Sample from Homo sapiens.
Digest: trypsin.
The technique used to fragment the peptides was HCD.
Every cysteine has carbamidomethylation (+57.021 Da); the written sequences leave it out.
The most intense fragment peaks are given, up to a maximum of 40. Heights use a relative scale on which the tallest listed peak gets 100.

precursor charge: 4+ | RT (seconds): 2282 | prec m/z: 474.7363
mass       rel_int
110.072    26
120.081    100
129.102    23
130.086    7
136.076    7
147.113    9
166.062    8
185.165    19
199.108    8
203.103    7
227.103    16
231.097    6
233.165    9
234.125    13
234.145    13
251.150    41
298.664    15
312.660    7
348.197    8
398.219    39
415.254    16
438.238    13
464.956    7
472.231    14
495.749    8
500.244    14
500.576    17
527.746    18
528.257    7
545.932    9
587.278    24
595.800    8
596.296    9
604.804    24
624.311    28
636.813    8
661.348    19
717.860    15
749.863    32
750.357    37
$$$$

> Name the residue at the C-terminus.
Lysine (K).

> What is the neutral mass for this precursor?
The calculation (m/z − 1.00728) × 4 returns 1894.916 Da.

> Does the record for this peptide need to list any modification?
Yes, specifically oxidation on M10.

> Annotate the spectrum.
147.113 is y1 +K; 234.145 is y2 +S; 438.238 is y4 +GF; 472.231 is y8 2+; 587.278 is y10 2+ +TE; 636.813 is y11 2+ +V; 749.863 is y13 2+ +PE; 500.244 is y13 3+; 545.932 is y14 3+ +H; 398.219 is b3 +FLH; 624.311 is b5 +PE; 312.660 is b5 2+; 129.102 is y1-H2O; 130.086 is y1-NH3; 527.746 is y9-H2O 2+; 717.860 is y13-CH4SO 2+; 233.165 is a2; 199.108 is internal-PE-CO; 203.103 is internal-TE-CO; 227.103 is internal-PE; 231.097 is internal-TE; 251.150 is internal-LH; 110.072 is immonium H; 120.081 is immonium F; 500.576 is y13 3+ 13C

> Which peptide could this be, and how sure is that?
{"FLHPEVTETM[Oxidation]EKGFSK": "almost certain, 99%"}

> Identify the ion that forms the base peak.
m/z 120.081: immonium F, the immonium ion of phenylalanine.